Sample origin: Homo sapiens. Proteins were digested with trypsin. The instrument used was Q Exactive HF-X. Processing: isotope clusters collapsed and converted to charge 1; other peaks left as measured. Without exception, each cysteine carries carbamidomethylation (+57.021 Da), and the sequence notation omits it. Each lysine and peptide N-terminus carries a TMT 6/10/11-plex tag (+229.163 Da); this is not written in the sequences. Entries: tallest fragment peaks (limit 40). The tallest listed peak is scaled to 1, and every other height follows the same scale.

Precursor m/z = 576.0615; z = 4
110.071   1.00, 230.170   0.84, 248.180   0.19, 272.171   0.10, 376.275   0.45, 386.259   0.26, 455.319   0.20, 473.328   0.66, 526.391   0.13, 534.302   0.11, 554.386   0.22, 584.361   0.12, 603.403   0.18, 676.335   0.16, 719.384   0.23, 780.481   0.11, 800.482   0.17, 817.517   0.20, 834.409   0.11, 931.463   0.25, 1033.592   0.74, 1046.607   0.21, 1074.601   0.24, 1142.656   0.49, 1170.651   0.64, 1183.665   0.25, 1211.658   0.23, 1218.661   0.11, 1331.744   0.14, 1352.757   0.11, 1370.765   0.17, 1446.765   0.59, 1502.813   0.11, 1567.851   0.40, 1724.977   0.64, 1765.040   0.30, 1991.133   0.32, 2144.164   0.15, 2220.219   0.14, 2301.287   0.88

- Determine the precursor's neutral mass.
  2300.217 Da, which is the difference m/z − 1.00728 multiplied by 4.

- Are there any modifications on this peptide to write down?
  No.

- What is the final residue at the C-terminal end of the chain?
  R, arginine.

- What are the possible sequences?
  ETTDKHLSPDGQYVPR (99%)

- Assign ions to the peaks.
  H immonium at 110.071, whole tag at 230.170, y(2) at 272.171, y(4) at 534.302, b(4) at 676.335, y(6) at 719.384, y(7) at 834.409, y(8) at 931.463, b(5) at 1033.592, a(6) at 1142.656, b(6) at 1170.651, b(8)-H2O at 1352.757, b(8) at 1370.765

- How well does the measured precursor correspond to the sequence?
  The error is +0.1 ppm, given a calculated m/z of 576.0614.

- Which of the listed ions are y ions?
  y2, y4, y6, y7 and y8.

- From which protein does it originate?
  Anterior gradient protein 2 homolog (AGR2, O95994), residues 112 to 127.